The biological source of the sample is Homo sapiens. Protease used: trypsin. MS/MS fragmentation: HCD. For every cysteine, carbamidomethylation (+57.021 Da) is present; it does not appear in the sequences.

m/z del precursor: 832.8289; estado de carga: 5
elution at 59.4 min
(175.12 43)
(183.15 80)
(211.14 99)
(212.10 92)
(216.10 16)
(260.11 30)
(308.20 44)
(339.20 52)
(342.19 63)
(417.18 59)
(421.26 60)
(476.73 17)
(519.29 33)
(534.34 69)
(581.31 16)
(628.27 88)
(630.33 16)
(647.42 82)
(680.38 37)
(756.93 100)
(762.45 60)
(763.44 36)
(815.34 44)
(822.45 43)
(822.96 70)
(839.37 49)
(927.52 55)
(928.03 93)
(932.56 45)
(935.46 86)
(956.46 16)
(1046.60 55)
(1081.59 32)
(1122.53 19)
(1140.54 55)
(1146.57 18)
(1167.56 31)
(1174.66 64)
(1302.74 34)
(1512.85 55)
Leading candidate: MQSSIN[Deamidated]GNPPLPNPFGDPNLSQPIMPIQQNVADILFVR
Chance of being right: 0.75
Also possible: MQSSINGN[Deamidated]PPLPNPFGDPNLSQPIMPIQQNVADILFVR (confidence 0.10); none of these (confidence 0.15)
Assignments, assuming the first: 175.12 = y1, 183.15 = int. PL-CO, 211.14 = int. PL, 212.10 = int. NP, 216.10 = int. QS, 260.11 = b2, 308.20 = int. PPL, 339.20 = int. QPI, 342.19 = int. PIM, 417.18 = int. PFGD, 421.26 = y3, 519.29 = int. PPLPN, 534.34 = y4, 581.31 = int. PIQQN, 628.27 = int. PNPFGD, 647.42 = y5, 680.38 = int. PIMPIQ, 756.93 = y13++, 762.45 = y6, 815.34 = b8-H2O, 822.45 = y14++, 822.96 = y14++ isotope, 927.52 = y16++, 928.03 = y16++ isotope, 932.56 = y8, 1046.60 = y9, 1122.53 = b11-H2O, 1140.54 = b11, 1174.66 = y10, 1302.74 = y11, 1512.85 = y13